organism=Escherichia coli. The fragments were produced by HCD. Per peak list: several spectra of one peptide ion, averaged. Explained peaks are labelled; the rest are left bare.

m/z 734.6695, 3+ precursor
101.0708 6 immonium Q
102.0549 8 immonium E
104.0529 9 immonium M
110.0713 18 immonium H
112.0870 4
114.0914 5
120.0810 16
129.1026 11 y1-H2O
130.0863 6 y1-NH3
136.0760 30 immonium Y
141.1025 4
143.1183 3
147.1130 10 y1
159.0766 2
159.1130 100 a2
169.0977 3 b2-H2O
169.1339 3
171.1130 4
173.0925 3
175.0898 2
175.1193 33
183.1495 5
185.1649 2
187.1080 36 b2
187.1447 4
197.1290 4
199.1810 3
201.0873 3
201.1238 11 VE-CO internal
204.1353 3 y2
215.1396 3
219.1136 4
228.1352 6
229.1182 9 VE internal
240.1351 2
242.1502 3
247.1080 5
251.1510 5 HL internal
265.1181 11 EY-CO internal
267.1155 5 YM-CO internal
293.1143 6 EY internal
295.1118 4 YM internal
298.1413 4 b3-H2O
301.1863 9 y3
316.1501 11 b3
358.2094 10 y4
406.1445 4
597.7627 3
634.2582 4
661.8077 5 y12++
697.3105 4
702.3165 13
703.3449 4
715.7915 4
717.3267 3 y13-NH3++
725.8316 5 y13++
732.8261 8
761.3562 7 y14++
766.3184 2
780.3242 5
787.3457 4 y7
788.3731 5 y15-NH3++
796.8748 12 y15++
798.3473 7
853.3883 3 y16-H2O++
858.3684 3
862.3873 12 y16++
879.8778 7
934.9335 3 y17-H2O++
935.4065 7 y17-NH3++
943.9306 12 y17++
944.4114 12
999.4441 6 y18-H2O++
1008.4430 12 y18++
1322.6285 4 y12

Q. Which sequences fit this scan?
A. SVEYMAAQGVEHLYEVGPGK + a potassium ion in place of a proton (+37.956 Da) (site open)
Match confidence: secure, 99%

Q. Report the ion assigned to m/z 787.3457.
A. The peak at m/z 787.3457 belongs to y7, i.e. the last 7 residues (YEVGPGK), charge 1+.

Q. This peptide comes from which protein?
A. Malonyl CoA-acyl carrier protein transacylase (fabD, P0AAI9), residues 260 to 279.